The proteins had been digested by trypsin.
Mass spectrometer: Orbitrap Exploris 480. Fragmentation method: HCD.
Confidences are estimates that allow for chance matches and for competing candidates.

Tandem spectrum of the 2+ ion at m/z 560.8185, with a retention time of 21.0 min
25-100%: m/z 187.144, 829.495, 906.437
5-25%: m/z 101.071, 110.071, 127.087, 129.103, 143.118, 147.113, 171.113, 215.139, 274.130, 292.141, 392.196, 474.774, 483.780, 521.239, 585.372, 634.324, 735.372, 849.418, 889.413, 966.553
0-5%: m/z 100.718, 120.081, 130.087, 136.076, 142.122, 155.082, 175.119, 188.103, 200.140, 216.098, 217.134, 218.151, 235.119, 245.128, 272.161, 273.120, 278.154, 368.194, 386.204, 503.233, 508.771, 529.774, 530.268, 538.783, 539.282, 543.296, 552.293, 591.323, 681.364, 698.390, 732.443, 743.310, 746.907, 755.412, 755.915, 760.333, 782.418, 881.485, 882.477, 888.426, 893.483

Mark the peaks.
110.07	imm(H)
120.08	imm(F)
127.09	a2
155.08	b2
175.12	y1
274.13	b3-H2O
292.14	b3
474.77	y8-H2O^2+
483.78	y8^2+
585.37	y5
732.44	y6
829.50	y7
966.55	y8

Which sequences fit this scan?
  GPHPFPTIVR	0.95